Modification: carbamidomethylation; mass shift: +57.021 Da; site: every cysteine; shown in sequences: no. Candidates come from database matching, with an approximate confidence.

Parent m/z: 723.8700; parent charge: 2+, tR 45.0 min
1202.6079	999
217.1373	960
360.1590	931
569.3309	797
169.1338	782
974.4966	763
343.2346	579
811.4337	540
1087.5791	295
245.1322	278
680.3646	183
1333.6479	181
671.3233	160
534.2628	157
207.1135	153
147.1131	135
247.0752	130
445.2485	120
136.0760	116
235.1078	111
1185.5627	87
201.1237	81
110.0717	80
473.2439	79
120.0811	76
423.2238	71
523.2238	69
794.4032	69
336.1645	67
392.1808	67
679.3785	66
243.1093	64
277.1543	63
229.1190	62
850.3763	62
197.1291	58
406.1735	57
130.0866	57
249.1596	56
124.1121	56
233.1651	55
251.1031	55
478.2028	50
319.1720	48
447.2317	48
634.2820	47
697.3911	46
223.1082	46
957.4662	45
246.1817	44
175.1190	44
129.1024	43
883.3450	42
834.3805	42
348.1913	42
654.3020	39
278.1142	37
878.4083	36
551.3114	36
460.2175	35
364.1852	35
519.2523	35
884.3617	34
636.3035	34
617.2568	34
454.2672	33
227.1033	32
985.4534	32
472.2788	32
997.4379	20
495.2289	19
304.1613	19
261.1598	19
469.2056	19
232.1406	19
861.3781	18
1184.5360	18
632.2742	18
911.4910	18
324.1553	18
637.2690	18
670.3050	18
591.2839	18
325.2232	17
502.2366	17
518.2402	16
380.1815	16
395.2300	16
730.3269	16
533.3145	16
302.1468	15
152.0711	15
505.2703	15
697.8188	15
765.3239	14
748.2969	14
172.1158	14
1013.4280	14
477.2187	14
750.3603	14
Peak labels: y_1-H2O 129.1024 | y_1-NH3 130.0866 | immonium Y 136.0760 | y_1 147.1131 | PV-CO internal 169.1338 | PV internal 197.1291 | DL-CO internal 201.1237 | a_2 217.1373 | PE internal 227.1033 | DL internal 229.1190 | NQ internal 243.1093 | b_2 245.1322 | y_2 246.1817 | MD internal 247.0752 | LY-CO internal 249.1596 | LY internal 277.1543 | YN internal 278.1142 | PEP internal 324.1553 | y_3-H2O 325.2232 | y_3 343.2346 | b_3 360.1590 | DLY internal 392.1808 | YNQ internal 406.1735 | PEPV internal 423.2238 | a_4 445.2485 | y_4-H2O 454.2672 | NQPE internal 469.2056 | y_4 472.2788 | b_4 473.2439 | MDLY internal 523.2238 | y_5 569.3309 | b_5 636.3035 | y_6-H2O 679.3785 | y_6-NH3 680.3646 | y_6 697.3911 | y_7-NH3 794.4032 | y_7 811.4337 | b_7-NH3 861.3781 | b_7 878.4083 | y_8 974.4966 | y_9 1087.5791 | b_10-NH3 1184.5360 | y_10 1202.6079 | y_11 1333.6479
Sequence: IMDLYNQPEPVK
Match confidence: firm, 99%
Monoisotopic mass: 1445.7225 Da
Error: +2.1 ppm
Bond coverage: 11 of 11
Protein match: Interleukin-36 alpha (IL36A, Q9UHA7)

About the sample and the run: Sample source (organism): Homo sapiens. Fragmentation technique: HCD.